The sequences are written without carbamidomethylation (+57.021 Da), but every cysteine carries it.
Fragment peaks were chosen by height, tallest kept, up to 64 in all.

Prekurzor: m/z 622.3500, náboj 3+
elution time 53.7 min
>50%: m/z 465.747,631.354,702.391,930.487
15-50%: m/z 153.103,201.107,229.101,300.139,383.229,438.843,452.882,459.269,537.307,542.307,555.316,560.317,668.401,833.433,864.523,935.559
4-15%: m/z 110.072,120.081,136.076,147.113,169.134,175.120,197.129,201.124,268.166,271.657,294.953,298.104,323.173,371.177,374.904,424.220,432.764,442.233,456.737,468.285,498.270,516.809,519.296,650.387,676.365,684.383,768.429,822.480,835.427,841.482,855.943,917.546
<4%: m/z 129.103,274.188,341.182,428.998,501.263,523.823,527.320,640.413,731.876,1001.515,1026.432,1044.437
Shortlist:
1) IPGSVTLPVAPMAATGQVR (very strong, 98%)
Molecular formula: C82H141N23O24S
Error: +2.2 ppm
Explained intensity: 74%
Backbone bonds with an ion: 12 of 18
Measured neutral mass: 1864.028 Da
Peak annotations:
* 169.134 = internal-PV-CO
* 175.120 = y1
* 197.129 = internal-PV
* 201.107 = internal-PM-CO
* 201.124 = internal-VT
* 229.101 = internal-PM
* 268.166 = b3
* 271.657 = y5-H2O++
* 274.188 = y2
* 300.139 = internal-APM
* 341.182 = internal-PGSV
* 371.177 = internal-APMA
* 442.233 = internal-PGSVT
* 456.737 = y9-H2O++
* 459.269 = y4
* 465.747 = y9++
* 501.263 = y10++
* 527.320 = a6
* 537.307 = b6-H2O
* 542.307 = y5-H2O
* 555.316 = b6
* 560.317 = y5
* 631.354 = y6
* 650.387 = b7-H2O
* 668.401 = b7
* 684.383 = y7-H2O
* 702.391 = y7
* 833.433 = y8
* 864.523 = b9
* 917.546 = b10-H2O
* 930.487 = y9
* 935.559 = b10
* 1001.515 = y10

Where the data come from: organism=Homo sapiens. How were the ions fragmented? By HCD.